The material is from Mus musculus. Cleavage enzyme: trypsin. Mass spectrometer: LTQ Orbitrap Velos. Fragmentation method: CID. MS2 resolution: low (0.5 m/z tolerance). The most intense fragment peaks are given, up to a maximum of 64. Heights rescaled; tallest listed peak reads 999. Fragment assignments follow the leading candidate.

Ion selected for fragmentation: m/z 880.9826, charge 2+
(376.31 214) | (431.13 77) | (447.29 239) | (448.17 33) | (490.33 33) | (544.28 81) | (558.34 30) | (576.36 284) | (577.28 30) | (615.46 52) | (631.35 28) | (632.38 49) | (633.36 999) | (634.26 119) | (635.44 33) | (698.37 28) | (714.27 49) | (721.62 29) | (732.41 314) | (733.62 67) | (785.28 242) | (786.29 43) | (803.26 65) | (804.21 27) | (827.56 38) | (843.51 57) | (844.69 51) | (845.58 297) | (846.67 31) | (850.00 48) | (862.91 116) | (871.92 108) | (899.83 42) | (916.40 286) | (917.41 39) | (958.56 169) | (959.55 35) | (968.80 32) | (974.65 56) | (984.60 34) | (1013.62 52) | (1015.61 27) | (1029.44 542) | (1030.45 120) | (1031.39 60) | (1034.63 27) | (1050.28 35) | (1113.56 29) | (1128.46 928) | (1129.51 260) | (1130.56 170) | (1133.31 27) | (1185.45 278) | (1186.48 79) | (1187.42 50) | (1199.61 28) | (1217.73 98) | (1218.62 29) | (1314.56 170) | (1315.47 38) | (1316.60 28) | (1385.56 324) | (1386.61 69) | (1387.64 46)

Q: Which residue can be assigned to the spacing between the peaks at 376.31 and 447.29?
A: The two peaks differ by 70.98; this matches alanine (A), residue mass 71.04.

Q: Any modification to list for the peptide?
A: Yes (N-ethylmaleimide on C1 and a TMT 6/10/11-plex tag on K14).

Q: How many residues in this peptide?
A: Residues: 14.

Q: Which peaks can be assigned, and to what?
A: 376.31: y1 +K[TMT6plex]; 447.29: y2 +A; 576.36: y3 +E; 633.36: y4 +G; 845.58: y6 +LV; 958.56: y7 +I; 1217.73: y10 +STA; 431.13: b3 +C[Nethylmaleimide]MA; 544.28: b4 +L; 631.35: b5 +S; 803.26: b7 +TA; 916.40: b8 +I; 1128.46: b10 +LV; 1185.45: b11 +G; 1314.56: b12 +E; 1385.56: b13 +A; 558.34: y3-H2O; 615.46: y4-H2O; 827.56: y6-H2O; 1113.56: y9-NH3; 1199.61: y10-H2O; 785.28: b7-H2O; 732.41: y5 or b6; 1029.44: b9 or y8; 871.92: precursor-H2O++; 448.17: y2 isotope; 577.28: y3 isotope; 634.26: y4 isotope; 786.29: b7-H2O isotope; 804.21: b7 isotope; 846.67: y6 isotope; 917.41: b8 isotope; 959.55: y7 isotope; 1129.51: b10 isotope; 1186.48: b11 isotope; 1218.62: y10 isotope; 1315.47: b12 isotope; 1386.61: b13 isotope

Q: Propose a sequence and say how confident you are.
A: C[Nethylmaleimide]MALSTAILVGEAK[TMT6plex]
Probability correct: 0.99

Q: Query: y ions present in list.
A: y1, y2, y3, y4, y6, y7 and y10.

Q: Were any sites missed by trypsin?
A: None were missed.

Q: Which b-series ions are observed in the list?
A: b3, b4, b5, b7, b8, b10, b11, b12 and b13.